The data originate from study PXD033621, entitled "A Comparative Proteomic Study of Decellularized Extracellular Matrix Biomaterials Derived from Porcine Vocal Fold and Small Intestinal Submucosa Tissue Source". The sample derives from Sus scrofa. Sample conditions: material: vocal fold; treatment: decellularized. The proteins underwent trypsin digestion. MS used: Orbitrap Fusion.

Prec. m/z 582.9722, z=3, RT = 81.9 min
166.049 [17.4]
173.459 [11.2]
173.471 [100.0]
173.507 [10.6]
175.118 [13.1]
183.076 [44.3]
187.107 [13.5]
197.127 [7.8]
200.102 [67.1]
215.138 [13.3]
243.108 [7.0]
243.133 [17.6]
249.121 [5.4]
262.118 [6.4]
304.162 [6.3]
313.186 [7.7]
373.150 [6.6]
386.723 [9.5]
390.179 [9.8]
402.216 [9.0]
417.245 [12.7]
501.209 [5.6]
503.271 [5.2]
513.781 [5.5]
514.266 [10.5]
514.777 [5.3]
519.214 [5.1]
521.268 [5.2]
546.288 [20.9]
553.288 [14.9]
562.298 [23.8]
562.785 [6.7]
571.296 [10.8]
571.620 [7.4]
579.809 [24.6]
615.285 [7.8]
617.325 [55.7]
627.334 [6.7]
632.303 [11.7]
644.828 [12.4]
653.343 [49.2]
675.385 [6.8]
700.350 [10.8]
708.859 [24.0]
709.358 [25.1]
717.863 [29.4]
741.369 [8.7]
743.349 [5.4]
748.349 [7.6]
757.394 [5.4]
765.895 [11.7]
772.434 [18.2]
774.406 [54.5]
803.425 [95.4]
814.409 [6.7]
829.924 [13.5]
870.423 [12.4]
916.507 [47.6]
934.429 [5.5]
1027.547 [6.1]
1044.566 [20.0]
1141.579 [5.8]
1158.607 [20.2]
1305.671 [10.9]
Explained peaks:
mz,ion
175.118,y1
304.162,y2
417.245,y3
546.288,y4
617.325,y5
803.425,y6
402.216,y6++
916.507,y7
1044.566,y8
1158.607,y9
579.809,y9++
1305.671,y10
653.343,y10++
717.863,y11++
774.406,y12++
200.102,b2
313.186,b3
1027.547,y8-NH3
513.781,y8-H2O++
1141.579,y9-NH3
644.828,y10-NH3++
708.859,y11-H2O++
765.895,y12-NH3++
829.924,y13-NH3++
183.076,b2-NH3
215.138,int(LE-CO)
243.108,int(NQ)
243.133,int(LE)
262.118,int(FN)
390.179,int(FNQ)
709.358,y11-H2O++ iso1
Likeliest peptide: AQLEFNQIK[Carboxymethyl]AEIER (prob. 0.75)
Measured neutral mass: 1745.895 Da